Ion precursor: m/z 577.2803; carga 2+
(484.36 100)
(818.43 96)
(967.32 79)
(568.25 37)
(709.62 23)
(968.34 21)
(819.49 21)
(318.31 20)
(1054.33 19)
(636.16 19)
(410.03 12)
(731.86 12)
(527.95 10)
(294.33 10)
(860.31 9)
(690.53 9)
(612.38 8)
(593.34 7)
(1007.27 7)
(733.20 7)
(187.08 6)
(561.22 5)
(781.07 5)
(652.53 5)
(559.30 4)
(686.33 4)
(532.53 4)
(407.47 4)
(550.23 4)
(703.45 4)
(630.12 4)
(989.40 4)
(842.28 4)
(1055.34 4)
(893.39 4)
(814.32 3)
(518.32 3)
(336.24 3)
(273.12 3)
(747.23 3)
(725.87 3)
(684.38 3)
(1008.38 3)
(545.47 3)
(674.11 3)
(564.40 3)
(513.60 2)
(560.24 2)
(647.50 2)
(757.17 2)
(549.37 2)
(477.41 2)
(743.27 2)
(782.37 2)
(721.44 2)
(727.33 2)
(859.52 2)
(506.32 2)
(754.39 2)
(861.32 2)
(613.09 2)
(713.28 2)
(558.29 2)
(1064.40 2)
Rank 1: VSC[+45.9877]PQWIFK
Match probability: 99%
PTMs: methylthio (MMTS) blocking on C3; Molecular formula: C54H80N12O12S2; Calculated monoisotopic mass: 1152.5460 Da; Explained intensity: 70%; Bond coverage: 8 of 8; Source protein: K Homology domain-containing protein (BEMITA_LOCUS978, A0A9P0EW62); Residues: 350-358
What each peak is: 187.08 (b2), 294.33 (y2), 410.03 (y6^2+), 484.36 (y7^2+), 527.95 (y8^2+), 561.22 (b5), 568.25 (prec-H2O^2+), 593.34 (y4), 721.44 (y5), 747.23 (b6), 818.43 (y6), 819.49 (y6 isotope), 842.28 (b7-H2O), 860.31 (b7), 861.32 (b7 isotope), 967.32 (y7), 968.34 (y7 isotope), 989.40 (b8-H2O), 1007.27 (b8), 1008.38 (b8 isotope), 1054.33 (y8), 1055.34 (y8 isotope)

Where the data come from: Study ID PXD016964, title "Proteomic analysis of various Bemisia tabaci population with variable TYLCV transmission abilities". Sample species: Bemisia tabaci. Protease: trypsin. Instrument | LTQ Orbitrap Velos. MS2 resolution: low (0.5 m/z tolerance).